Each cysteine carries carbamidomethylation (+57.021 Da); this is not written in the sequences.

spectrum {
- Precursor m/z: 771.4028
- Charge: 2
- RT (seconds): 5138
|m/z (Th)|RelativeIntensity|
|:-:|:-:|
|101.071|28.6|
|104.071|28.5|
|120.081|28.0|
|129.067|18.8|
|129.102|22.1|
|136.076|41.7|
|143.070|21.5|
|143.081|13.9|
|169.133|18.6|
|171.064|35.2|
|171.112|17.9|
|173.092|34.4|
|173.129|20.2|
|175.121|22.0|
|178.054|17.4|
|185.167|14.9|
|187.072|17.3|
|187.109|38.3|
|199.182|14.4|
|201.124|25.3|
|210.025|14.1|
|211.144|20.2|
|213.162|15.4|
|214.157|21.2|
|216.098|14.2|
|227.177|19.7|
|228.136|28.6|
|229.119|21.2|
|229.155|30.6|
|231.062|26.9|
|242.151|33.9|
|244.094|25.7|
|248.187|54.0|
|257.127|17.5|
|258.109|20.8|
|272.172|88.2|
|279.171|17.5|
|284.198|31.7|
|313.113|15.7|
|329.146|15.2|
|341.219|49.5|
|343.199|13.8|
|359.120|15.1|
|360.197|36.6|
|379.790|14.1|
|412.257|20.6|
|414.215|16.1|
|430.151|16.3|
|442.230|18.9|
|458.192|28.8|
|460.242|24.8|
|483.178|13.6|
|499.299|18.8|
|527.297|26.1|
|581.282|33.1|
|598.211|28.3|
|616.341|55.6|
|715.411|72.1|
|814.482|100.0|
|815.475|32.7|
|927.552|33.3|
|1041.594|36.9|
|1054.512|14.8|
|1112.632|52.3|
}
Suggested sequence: AGDDAANLVVRPGTVS (high, 99%)
Backbone bonds with an ion: 10 of 15 | Protein: Molybdopterin biosynthesis protein CNX1 (Mp_6g16140, A0AAF6BSL3) | Taxon: Marchantia polymorpha | Observed mass: 1540.791 Da | Order not shown by the fragments: A1-G2, P12-S16
Ions assigned: a2 at 101.07, b2 at 129.07, y2-H2O at 187.11, a3 at 216.10, b3 at 244.09, internal AAN at 257.13, internal DAA at 258.11, b4 at 359.12, b5 at 430.15, y5-H2O at 442.23, y5 at 460.24, b6-H2O at 483.18, b7-NH3 at 598.21, y6 at 616.34, y7 at 715.41, y8 at 814.48, y9 at 927.55, y10 at 1041.59, y11 at 1112.63

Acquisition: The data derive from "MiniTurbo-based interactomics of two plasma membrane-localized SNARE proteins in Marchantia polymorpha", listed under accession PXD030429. Sample species: Marchantia polymorpha. Proteins were proteolysed with trypsin. Spectra were acquired by HCD fragmentation; the instrument was Q Exactive.